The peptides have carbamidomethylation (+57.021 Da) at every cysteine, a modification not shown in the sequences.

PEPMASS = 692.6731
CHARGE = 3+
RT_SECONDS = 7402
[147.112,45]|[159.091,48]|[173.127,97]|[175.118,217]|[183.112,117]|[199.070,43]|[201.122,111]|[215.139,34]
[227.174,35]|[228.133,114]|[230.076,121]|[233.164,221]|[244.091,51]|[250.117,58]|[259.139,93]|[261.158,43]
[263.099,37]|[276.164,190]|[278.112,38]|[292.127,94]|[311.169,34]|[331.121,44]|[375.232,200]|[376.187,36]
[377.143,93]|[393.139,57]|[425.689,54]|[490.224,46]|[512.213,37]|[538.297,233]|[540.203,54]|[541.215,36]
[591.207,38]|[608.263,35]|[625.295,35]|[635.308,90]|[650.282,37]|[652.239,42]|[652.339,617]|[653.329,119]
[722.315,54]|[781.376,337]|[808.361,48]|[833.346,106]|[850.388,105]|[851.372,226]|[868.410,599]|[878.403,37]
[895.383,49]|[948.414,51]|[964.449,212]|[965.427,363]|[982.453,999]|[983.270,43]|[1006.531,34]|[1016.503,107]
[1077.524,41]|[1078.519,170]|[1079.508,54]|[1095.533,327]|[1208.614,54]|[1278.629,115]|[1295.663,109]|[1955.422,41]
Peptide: IFDNYQSLLNSENYVTR
Posterior probability: 0.99
Not ruled out: n/a
PTMs: none | From protein: CAB39 (MEDL_61251, A0A8S3UV17) | Residues the ladder does not order: I1-F2, Y5-Q6
Fragment matches: 982.453: y8+; 652.339: y5+; 868.410: y7+; 965.427: y8-NH3+; 781.376: y6+; 1095.533: y9+; 538.297: y4+; 851.372: y7-NH3+; 233.164: a2+; 175.118: y1+; 964.449: b8-NH3+; 375.232: y3+; 276.164: y2+; 1078.519: y9-NH3+; 230.076: int. DN; 183.112: int. SL-H2O; 1278.629: y11-NH3+; 228.133: int. LN; 201.122: int. SL; 1295.663: y11+; 850.388: y7-H2O+; 173.127: int. SL-CO; 292.127: int. YQ; 259.139: y2-NH3+; 377.143: int. FDN; 635.308: y5-NH3+; 250.117: int. NY-CO; 393.139: int. DNY; 1208.614: y10+; 540.203: int. FDNY; 244.091: int. EN; 490.224: b4+; 331.121: int. NSE; 261.158: b2+; 1077.524: b9-NH3+; 278.112: int. NY; 263.099: int. FD; 376.187: b3+; 227.174: int. LL

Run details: The analysed material came from Mytilus edulis. Sample details: material: digestive gland mitochondria; extract: phosphoprotein enrichment; treatment: normoxic control. The proteins had been digested by trypsin. The mass spectrometer used for acquisition was Q Exactive.